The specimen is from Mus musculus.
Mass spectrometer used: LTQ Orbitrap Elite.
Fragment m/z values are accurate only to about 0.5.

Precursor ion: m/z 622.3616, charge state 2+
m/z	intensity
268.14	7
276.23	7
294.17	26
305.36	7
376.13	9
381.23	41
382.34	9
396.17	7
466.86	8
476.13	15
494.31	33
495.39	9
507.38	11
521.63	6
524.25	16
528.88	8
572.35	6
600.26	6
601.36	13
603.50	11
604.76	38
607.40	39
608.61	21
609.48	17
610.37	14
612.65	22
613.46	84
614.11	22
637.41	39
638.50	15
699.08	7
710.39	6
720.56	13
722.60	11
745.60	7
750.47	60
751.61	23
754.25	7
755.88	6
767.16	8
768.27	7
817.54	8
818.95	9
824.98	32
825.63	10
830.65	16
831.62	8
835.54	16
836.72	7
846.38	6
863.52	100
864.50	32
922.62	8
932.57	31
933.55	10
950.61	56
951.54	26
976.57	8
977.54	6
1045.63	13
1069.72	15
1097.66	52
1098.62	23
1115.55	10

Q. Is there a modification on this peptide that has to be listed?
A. Yes (ammonia loss on the N-terminus).

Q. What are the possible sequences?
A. [Ammonia-loss]-QRQQILLSFK 0.99

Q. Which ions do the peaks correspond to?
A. b7 (863.52) | precursor-H2O^2+ (613.46) | b6 (750.47) | b8 (950.61) | b9 (1097.66) | y3 (381.23) | b5 (637.41) | y5 (607.40) | y4 (494.31) | b7 isotope (864.50) | b8-H2O (932.57) | b8 isotope (951.54) | y2 (294.17) | b6 isotope (751.61) | b9 isotope (1098.62) | b4 (524.25) | a7 (835.54) | b5 isotope (638.50) | y6 (720.56) | b4-NH3 (507.38) | y4 isotope (495.39) | y3 isotope (382.34) | y8 (976.57) | a8 (922.62) | y2-H2O (276.23) | b3 (396.17) | b2 (268.14) | y8 isotope (977.54) | b7-NH3 (846.38)

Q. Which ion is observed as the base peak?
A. Peak at m/z 863.52, assigned b7: the first 7 residues (QRQQILL), charge 1+.

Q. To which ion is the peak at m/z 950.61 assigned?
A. m/z 950.61 corresponds to b8, i.e. the first 8 residues (QRQQILLS), charge 1+.